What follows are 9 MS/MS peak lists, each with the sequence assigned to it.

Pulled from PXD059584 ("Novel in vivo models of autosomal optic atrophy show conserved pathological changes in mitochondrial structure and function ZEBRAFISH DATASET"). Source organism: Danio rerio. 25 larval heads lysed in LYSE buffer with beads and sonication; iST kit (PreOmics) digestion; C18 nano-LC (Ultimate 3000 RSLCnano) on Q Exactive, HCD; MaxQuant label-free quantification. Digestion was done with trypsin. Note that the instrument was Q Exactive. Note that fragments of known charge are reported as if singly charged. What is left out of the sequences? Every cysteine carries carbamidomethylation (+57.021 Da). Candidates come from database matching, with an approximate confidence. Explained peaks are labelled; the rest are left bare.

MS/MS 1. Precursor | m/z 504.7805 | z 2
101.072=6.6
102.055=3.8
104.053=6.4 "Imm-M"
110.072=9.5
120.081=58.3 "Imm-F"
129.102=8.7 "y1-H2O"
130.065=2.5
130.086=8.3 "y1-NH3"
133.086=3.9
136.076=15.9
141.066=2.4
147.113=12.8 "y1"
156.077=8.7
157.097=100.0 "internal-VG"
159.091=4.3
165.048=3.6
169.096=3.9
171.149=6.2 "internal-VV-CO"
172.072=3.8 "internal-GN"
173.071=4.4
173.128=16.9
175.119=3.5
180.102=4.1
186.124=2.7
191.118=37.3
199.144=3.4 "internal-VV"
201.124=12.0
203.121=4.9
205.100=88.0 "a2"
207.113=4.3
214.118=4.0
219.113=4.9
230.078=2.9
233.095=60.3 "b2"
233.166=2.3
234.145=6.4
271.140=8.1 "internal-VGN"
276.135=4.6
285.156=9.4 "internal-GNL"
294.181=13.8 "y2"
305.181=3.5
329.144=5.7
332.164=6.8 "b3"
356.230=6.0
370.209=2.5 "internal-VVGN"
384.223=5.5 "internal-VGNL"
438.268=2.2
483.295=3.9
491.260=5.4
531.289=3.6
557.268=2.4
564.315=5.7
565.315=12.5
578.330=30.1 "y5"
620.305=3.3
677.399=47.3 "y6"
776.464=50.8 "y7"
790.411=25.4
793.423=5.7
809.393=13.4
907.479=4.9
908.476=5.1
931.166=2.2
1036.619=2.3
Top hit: TMVVGNLFK
Probability correct: 0.99

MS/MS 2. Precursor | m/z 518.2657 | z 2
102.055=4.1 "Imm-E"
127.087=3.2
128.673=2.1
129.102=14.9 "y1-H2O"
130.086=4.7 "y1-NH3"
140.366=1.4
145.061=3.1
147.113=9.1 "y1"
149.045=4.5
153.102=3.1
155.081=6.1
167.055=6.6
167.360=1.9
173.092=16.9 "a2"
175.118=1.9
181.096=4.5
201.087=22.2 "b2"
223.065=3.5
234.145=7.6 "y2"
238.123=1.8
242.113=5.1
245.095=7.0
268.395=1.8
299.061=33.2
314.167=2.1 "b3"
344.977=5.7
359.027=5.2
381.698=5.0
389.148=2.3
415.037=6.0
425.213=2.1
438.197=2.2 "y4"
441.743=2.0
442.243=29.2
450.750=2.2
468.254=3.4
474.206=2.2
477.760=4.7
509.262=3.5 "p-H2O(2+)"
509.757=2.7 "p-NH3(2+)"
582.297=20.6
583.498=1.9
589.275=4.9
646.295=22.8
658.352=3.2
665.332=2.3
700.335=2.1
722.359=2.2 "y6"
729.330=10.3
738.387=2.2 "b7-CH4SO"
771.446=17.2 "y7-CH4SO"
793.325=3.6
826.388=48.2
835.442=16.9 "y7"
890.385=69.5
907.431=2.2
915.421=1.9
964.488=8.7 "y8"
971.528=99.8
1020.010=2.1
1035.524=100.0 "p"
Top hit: AELQRGM(ox)SK
Probability correct: 0.90

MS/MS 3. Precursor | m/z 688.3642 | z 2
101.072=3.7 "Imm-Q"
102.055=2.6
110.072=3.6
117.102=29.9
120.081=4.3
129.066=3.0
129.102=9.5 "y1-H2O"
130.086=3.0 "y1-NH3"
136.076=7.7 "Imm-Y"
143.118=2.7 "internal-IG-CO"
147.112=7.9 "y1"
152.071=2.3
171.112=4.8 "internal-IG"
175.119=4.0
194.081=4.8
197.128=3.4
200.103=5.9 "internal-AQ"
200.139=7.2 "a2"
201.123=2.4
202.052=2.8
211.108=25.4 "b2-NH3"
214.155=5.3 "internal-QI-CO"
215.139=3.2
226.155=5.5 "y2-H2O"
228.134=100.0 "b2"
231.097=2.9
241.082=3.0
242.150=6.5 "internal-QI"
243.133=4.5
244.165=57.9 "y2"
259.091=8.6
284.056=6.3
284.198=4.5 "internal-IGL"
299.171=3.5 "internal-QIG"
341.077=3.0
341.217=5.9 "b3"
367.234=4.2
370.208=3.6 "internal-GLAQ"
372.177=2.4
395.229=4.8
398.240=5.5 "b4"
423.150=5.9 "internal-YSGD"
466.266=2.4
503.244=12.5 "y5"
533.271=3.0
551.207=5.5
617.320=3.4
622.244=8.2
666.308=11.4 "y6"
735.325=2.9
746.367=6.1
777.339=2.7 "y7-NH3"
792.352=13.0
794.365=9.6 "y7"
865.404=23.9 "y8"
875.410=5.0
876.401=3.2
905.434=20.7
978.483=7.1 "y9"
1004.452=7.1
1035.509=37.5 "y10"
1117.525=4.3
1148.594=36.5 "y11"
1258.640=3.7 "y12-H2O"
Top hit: VQIGLAQYSGDPK
Probability correct: 0.99

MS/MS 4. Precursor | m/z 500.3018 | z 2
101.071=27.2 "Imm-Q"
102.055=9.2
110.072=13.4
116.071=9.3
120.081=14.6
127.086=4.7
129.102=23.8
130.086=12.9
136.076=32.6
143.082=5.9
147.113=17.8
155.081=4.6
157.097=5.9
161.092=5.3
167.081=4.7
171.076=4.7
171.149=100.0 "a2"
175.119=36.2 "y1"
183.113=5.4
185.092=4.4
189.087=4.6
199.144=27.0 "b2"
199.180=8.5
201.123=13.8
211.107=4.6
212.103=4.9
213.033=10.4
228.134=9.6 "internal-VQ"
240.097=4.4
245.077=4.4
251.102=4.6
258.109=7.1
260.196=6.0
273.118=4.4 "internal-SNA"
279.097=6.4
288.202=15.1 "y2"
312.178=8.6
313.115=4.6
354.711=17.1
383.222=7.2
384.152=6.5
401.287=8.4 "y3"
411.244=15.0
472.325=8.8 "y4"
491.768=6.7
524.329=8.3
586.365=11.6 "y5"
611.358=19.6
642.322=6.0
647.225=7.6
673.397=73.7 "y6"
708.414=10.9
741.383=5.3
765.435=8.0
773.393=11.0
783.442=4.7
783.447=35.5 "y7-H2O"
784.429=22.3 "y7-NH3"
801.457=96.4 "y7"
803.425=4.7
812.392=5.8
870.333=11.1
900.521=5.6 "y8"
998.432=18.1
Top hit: VVQSNAILR
Probability correct: 0.99

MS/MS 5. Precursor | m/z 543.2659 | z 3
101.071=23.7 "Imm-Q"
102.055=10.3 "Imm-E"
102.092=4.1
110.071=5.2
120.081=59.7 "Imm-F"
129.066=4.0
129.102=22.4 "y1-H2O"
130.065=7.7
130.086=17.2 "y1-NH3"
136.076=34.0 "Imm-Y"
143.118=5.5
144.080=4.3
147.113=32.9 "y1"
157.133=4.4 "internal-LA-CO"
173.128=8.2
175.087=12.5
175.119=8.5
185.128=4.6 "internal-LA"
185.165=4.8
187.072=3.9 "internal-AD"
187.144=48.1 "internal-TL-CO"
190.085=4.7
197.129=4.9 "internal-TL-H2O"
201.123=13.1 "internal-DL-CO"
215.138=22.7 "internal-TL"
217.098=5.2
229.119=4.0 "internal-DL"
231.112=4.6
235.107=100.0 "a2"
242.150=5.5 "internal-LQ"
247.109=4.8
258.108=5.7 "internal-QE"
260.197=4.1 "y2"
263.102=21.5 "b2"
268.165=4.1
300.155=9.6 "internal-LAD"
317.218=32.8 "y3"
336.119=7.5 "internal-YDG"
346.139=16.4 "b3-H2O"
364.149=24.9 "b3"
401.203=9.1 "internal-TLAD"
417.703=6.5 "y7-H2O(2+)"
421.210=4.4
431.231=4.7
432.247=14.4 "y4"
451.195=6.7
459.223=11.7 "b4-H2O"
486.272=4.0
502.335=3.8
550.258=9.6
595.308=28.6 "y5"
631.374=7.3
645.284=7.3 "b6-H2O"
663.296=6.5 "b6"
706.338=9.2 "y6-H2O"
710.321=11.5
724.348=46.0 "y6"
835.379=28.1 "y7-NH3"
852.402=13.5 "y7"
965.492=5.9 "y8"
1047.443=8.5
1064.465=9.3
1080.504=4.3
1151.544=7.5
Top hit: DFTLADLQEYDGLK
Probability correct: 0.99

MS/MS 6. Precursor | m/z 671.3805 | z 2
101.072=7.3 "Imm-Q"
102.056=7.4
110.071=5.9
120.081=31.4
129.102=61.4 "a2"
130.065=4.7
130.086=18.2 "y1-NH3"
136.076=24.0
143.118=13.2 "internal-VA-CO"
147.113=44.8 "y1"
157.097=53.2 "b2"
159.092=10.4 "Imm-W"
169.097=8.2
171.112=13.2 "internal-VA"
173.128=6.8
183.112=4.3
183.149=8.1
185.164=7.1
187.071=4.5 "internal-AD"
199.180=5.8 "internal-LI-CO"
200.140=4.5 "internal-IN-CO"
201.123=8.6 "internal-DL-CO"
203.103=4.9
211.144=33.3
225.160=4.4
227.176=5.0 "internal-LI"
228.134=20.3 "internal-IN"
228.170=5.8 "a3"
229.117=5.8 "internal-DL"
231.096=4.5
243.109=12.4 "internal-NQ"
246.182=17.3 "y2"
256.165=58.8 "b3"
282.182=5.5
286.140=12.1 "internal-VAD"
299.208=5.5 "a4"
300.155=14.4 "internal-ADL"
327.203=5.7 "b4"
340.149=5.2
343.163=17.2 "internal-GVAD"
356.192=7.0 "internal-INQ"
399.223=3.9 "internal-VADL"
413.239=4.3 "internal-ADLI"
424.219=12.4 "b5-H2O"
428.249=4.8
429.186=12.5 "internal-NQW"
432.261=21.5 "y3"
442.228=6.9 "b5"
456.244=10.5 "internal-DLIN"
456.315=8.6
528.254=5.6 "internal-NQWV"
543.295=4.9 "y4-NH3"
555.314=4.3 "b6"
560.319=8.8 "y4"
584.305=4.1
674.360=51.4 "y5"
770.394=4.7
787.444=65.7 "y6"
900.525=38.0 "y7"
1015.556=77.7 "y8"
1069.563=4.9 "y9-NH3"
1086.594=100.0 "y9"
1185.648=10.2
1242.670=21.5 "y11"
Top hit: VGVADLINQWVK
Probability correct: 0.99

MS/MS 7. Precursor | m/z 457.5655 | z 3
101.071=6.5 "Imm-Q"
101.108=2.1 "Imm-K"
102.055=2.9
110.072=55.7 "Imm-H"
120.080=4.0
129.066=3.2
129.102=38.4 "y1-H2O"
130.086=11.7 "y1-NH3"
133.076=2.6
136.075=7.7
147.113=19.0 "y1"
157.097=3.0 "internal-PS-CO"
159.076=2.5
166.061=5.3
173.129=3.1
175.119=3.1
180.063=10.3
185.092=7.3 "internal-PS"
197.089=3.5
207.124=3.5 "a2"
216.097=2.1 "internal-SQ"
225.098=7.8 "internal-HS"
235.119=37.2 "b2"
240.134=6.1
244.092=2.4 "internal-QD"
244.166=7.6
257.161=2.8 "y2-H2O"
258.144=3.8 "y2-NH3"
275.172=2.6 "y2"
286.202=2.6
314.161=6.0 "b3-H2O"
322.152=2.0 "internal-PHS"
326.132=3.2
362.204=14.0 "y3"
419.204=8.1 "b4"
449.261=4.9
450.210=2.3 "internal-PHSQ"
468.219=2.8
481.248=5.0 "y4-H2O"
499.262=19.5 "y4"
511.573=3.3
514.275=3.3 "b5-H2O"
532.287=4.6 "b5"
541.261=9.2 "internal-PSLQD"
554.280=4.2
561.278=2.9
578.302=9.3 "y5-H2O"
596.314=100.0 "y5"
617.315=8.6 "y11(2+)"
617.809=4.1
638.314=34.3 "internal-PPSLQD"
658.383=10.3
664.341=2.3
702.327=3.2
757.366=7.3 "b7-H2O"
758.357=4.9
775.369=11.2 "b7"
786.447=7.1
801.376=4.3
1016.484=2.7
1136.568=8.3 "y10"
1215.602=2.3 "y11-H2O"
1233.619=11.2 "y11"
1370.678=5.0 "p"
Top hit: HPPSLQDPHSQK
Probability correct: 0.99

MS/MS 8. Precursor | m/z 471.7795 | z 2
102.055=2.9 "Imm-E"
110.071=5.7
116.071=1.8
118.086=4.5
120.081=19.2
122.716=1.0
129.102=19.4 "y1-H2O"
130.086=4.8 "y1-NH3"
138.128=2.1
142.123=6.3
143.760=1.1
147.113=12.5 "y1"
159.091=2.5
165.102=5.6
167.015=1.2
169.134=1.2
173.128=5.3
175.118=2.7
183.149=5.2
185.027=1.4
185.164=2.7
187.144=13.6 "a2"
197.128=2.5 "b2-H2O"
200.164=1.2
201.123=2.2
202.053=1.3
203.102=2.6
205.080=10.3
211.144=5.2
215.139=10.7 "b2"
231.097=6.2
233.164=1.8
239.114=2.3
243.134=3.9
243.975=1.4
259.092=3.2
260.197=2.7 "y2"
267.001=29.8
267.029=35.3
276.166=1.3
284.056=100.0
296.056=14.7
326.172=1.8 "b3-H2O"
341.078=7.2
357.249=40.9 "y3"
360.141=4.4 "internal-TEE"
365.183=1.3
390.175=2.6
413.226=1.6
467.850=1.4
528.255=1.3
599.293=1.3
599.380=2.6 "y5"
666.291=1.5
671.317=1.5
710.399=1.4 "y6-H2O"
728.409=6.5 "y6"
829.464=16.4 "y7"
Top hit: ITEEIPLK
Probability correct: 0.99

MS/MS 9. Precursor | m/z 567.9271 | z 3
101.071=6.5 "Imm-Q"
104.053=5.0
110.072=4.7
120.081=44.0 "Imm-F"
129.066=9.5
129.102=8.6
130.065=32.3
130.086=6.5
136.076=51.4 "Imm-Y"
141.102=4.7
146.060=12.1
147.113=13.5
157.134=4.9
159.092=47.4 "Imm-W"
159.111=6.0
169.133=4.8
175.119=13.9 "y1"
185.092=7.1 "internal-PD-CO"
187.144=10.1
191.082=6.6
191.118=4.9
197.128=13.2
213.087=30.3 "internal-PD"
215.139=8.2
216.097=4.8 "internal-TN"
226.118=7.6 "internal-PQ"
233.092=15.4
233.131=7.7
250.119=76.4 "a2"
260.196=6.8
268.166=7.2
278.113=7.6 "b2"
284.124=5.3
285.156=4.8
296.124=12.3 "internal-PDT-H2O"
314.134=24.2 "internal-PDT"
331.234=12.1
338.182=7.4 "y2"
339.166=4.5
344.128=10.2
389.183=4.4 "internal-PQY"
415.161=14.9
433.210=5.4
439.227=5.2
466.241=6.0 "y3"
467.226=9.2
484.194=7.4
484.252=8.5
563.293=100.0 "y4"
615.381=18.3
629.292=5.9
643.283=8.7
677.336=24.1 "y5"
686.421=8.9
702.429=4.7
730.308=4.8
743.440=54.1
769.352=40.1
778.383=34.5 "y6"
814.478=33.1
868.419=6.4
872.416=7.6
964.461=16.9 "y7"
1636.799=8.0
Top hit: NYPDTFWTNPQYR
Probability correct: 0.99